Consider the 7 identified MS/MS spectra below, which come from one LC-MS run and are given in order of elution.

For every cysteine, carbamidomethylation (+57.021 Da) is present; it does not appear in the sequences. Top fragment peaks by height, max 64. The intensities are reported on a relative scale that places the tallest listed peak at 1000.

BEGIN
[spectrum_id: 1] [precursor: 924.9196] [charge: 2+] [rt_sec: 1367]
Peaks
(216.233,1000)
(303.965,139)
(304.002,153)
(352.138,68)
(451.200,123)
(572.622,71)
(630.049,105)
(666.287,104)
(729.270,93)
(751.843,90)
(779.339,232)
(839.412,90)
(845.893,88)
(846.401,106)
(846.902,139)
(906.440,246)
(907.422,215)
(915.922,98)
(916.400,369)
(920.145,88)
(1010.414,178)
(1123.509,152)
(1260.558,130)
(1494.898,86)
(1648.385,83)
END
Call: AFQNQHLNTESQSGCK
Confidence: probable, 90%
Elemental formula: C75H117N25O28S
Calculated monoisotopic mass: 1847.8221 Da
Mass error: +1.4 ppm
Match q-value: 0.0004
Measured neutral mass: 1847.825 Da
What each peak is: y4 at 451.200, y6 at 666.287, y13++ at 751.843, b7 at 839.412, precursor-H2O++ at 915.922, precursor-NH3++ at 916.400, y9 at 1010.414, y10 at 1123.509, y11 at 1260.558

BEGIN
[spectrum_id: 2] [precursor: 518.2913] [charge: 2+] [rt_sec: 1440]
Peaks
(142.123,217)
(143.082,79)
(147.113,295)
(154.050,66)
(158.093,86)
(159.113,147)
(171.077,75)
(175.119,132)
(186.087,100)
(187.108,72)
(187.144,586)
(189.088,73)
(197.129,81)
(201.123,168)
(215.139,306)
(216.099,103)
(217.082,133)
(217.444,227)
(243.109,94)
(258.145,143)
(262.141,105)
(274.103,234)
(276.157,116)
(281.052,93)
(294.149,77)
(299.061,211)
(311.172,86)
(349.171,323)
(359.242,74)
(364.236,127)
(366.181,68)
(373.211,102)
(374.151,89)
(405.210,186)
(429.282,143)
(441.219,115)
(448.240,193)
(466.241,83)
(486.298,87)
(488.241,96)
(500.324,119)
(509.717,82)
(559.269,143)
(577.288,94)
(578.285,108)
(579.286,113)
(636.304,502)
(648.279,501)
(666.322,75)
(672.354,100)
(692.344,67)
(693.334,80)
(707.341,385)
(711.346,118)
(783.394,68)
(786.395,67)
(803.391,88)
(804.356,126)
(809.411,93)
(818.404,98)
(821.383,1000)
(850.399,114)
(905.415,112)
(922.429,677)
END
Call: LLHLGHM(ox)AK
Confidence: probable, 90%
Elemental formula: C46H78N14O11S
Calculated monoisotopic mass: 1034.5695 Da
Mass error: -1.4 ppm
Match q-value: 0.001
Measured neutral mass: 1034.568 Da
What each peak is: y1 at 147.113, y2-NH3 at 201.123, b3 at 364.236, y7-CH4SO++ at 373.211, y7++ at 405.210, precursor-CH4SO++ at 486.298, y5 at 559.269, y6 at 672.354, y7 at 809.411

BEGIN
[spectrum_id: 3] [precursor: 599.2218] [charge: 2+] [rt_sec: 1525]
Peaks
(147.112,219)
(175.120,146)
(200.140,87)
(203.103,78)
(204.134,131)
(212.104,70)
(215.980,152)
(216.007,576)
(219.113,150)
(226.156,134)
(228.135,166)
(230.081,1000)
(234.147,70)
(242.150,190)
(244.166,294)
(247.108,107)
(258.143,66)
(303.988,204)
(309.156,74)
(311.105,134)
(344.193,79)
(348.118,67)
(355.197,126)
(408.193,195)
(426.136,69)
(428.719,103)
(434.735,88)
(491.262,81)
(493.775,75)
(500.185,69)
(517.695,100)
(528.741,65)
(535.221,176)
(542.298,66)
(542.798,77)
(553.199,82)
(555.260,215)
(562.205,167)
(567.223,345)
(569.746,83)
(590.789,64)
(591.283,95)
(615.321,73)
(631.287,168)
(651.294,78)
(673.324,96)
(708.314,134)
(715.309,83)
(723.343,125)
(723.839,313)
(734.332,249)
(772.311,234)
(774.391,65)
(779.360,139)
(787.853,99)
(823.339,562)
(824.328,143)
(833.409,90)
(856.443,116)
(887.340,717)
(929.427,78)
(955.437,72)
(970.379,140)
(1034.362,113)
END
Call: YM(ox)DGCFGM(ox)GK
Confidence: secure, 99%
Elemental formula: C49H72N12O17S3
Calculated monoisotopic mass: 1196.4301 Da
Mass error: -0.8 ppm
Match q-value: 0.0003
Measured neutral mass: 1196.429 Da
What each peak is: y1 at 147.112, y2 at 204.134, b2-CH4SO at 247.108, b2 at 311.105, y4-CH4SO at 344.193, y4 at 408.193, b3 at 426.136, y5-CH4SO at 491.262, y9++ at 517.695, y5 at 555.260, precursor-CH4SO++ at 567.223, y6-CH4SO at 651.294, y7-CH4SO at 708.314, y7 at 772.311, y8-CH4SO at 823.339, y8 at 887.340, y9-CH4SO at 970.379, y9 at 1034.362

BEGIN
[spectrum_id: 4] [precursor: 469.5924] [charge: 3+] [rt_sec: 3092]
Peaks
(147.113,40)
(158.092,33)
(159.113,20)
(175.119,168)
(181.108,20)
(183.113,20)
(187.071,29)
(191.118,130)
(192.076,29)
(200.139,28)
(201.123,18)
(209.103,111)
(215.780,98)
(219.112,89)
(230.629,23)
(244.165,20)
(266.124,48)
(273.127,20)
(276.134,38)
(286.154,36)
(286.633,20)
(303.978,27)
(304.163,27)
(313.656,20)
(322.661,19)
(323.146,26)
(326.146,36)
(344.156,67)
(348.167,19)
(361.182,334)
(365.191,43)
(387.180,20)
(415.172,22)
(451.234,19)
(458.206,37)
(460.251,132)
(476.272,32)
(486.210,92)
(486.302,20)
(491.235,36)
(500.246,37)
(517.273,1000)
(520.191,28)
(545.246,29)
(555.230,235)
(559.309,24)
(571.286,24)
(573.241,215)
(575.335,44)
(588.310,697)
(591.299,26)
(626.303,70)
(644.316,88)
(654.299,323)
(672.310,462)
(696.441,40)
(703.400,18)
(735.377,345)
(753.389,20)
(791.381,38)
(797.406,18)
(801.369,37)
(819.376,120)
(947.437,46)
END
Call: QHVPLEQVESLK
Confidence: probable, 90%
Elemental formula: C62H103N17O20
Calculated monoisotopic mass: 1405.7565 Da
Mass error: -0.8 ppm
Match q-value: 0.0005
Measured neutral mass: 1405.755 Da
What each peak is: y1 at 147.113, b2 at 266.124, b3-NH3 at 348.167, b3 at 365.191, y4 at 476.272, b5 at 575.335, y6 at 703.400

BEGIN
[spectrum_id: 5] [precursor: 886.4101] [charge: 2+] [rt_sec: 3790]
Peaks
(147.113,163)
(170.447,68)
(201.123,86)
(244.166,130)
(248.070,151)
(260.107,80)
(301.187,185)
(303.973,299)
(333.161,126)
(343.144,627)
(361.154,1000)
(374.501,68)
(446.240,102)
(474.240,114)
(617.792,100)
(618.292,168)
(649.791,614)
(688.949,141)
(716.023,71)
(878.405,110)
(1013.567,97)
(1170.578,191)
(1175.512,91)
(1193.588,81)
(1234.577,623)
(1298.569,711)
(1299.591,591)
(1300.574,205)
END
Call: CSLLPQDM(ox)M(ox)SYIGPK
Confidence: probable, 90%
Elemental formula: C75H122N18O25S3
Calculated monoisotopic mass: 1770.7991 Da
Mass error: +3.7 ppm
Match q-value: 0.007
Measured neutral mass: 1770.806 Da
What each peak is: y1 at 147.113, int SL at 201.123, y2 at 244.166, b2 at 248.070, y3 at 301.187, a3 at 333.161, b3-H2O at 343.144, b3 at 361.154, a4 at 446.240, b4 at 474.240, y11-CH4SO++ at 617.792, y11++ at 649.791, y11-CH4SO at 1234.577, y11 at 1298.569

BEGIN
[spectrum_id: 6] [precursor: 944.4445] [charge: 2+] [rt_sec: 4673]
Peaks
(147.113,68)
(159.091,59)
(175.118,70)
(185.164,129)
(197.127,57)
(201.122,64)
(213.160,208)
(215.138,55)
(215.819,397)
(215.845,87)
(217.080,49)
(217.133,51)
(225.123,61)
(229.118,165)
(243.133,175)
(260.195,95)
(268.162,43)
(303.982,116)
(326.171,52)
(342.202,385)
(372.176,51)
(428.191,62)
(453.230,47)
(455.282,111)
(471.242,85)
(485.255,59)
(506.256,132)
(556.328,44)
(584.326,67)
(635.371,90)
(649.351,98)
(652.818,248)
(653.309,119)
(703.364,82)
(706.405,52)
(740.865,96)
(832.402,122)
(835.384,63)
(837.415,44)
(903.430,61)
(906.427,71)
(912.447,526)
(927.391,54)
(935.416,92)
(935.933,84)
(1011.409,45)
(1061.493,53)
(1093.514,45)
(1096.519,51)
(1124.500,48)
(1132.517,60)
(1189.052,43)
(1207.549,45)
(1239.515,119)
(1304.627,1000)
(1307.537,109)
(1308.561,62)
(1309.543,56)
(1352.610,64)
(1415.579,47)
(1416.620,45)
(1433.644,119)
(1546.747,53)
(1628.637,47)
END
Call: EYDAGRDGFIDLM(ox)ELK
Confidence: probable, 90%
Elemental formula: C82H126N20O29S
Calculated monoisotopic mass: 1886.8720 Da
Mass error: +1.3 ppm
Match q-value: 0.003
Measured neutral mass: 1886.874 Da
What each peak is: y1 at 147.113, y2 at 260.195, y5 at 649.351, y13++ at 740.865, precursor-H2O++ at 935.416, precursor-NH3++ at 935.933, b9 at 1011.409, b10 at 1124.500, b11 at 1239.515, b12 at 1352.610
Another precursor seems to contribute: VLELEPNNFEATNELR (2+), giving y1 at 175.118, b2 at 213.160, b3 at 342.202, b4 at 455.282, b5 at 584.326, y6 at 703.364, y9 at 1093.514, y13 at 1546.747

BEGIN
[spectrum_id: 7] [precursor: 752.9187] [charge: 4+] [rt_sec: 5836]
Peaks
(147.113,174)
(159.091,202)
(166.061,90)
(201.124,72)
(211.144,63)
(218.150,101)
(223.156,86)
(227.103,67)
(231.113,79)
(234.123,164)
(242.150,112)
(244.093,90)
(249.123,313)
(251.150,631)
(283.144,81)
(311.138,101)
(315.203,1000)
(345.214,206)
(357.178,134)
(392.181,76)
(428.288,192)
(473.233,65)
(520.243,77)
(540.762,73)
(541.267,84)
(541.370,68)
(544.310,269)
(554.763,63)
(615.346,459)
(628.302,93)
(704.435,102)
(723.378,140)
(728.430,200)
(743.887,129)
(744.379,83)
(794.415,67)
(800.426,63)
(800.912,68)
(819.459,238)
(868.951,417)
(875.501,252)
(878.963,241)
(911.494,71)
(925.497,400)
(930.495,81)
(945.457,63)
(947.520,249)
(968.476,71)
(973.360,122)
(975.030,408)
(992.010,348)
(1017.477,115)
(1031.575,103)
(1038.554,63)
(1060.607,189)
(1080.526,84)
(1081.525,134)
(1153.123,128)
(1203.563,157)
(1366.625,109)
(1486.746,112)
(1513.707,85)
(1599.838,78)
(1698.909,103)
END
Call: LHPISVTLQRYPESDLVLQDYLIPAK
Confidence: probable, 90%
Elemental formula: C139H222N34O40
Calculated monoisotopic mass: 3007.6383 Da
Mass error: +2.5 ppm
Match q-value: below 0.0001
Measured neutral mass: 3007.646 Da
What each peak is: y1 at 147.113, y2-NH3 at 201.124, int PI at 211.144, y2 at 218.150, a2 at 223.156, int PE at 227.103, int LQ at 242.150, int QD at 244.093, b2 at 251.150, y3 at 315.203, int LQD at 357.178, int DYL at 392.181, y4 at 428.288, int LQDY at 520.243, y5 at 541.370, y6 at 704.435, y7 at 819.459, b15++ at 868.951, b16++ at 925.497, y8-NH3 at 930.495, y8 at 947.520, b17++ at 975.030, b18++ at 1031.575, y9 at 1060.607, b20++ at 1153.123
Another precursor seems to contribute: EFPEPHLGQWYFIAGAAPTK (3+), giving y3 at 345.214, y6 at 544.310, y7 at 615.346, y8 at 728.430, y9 at 875.501

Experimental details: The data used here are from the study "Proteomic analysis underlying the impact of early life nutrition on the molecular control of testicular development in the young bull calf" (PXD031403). The sample originates from Bos taurus. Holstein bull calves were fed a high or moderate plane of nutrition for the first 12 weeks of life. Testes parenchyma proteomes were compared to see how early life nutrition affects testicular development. Experimental condition: material: testes parenchyma. The digesting enzyme was trypsin. Spectra were acquired by HCD fragmentation; the instrument was Q Exactive.